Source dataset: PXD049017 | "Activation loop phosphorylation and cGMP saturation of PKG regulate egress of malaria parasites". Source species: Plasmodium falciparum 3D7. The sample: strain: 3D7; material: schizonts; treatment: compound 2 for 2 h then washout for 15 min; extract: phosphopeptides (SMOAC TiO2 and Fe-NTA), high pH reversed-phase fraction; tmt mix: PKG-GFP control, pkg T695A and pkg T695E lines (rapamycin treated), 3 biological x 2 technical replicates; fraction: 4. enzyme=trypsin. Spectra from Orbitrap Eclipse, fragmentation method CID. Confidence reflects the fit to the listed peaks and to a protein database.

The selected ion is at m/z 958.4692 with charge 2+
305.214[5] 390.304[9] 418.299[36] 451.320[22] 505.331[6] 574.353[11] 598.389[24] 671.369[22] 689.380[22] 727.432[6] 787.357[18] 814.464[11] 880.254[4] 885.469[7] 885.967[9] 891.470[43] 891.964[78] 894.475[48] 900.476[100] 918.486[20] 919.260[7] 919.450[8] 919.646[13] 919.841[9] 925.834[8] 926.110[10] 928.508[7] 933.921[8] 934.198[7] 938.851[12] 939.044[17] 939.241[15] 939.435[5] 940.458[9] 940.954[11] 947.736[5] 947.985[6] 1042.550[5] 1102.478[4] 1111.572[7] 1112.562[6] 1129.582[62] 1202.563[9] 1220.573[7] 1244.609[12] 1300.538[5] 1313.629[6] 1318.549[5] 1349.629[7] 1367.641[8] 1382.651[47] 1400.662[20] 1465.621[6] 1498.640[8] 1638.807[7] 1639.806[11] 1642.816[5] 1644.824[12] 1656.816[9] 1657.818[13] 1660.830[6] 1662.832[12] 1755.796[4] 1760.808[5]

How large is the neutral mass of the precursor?
From (m/z − 1.00728) × 2 we get 1914.924 Da.

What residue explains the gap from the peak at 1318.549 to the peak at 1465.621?
Gap of 147.072 observed, consistent with residue mass 147.068 for phenylalanine (F).

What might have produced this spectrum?
[TMTpro]-ISS[Phospho]DSNNSEFK[TMTpro] (prob. 0.98)

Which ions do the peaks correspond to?
y(7) 1129.58
b(1) 418.30
y(2) 598.39
y(1) 451.32
b(4)-98 689.38
y(10)-98 1400.66
b(4) 787.36
y(8) 1244.61
y(4) 814.46
b(3)-98 574.35
a(1) 390.30
b(10)-98 1367.64
y(10) 1498.64
b(9)-98 1220.57
y(5) 928.51
y(7)-18 1111.57
b(10) 1465.62
b(2) 505.33
y(7)-17 1112.56
y(9)-98 1313.63
y(3) 727.43
b(9) 1318.55
y(6) 1042.55
b(9)-18 1300.54
cleaved tag 305.21
b(7) 1102.48

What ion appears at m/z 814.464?
m/z 814.464 = y(4); the last 4 residues (SEFK), charge 1+.

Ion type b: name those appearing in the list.
b1, b2, b4, b7, b9 and b10.

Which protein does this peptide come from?
NE-rich protein (PF3D7_0723800, Q8IBL5), residues 491 to 501.